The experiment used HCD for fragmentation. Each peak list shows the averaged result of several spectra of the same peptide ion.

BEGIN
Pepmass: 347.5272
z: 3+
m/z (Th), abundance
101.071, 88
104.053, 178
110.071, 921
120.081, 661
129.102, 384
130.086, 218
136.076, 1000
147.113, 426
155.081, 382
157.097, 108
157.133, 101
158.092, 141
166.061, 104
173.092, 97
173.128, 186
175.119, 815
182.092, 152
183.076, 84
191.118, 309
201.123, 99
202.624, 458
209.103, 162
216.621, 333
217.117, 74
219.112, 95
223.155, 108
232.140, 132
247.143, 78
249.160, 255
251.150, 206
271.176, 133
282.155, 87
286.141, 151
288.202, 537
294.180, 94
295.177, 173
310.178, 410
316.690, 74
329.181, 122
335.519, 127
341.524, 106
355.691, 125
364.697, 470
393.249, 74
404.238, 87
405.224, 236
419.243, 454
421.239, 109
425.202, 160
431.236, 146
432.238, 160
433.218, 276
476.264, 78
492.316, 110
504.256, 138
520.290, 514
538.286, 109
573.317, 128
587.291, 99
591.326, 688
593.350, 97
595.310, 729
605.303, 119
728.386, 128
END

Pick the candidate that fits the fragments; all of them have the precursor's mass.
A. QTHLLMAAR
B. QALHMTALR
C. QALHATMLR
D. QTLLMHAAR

Option C, QALHATMLR.

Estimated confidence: secure, 99%
Fragment matches: 175.119 y1, 288.202 y2, 419.243 y3, 520.290 y4, 591.326 y5, 728.386 y6, 364.697 y6++, 421.239 y7++, 158.092 y1-NH3, 271.176 y2-NH3, 573.317 y5-H2O, 355.691 y6-H2O++, 182.092 b2-H2O, 183.076 b2-NH3, 295.177 b3-H2O, 432.238 b4-H2O, 433.218 b4-NH3, 216.621 b4-H2O++, 504.256 b5-NH3, 605.303 b6-NH3, 101.071 a1, 341.524 precursor-H2O+++, 155.081 internal-AT-H2O, 173.092 internal-AT, 209.103 internal-HA, 223.155 internal-LH-CO, 251.150 internal-LH, 104.053 immonium M, 110.071 immonium H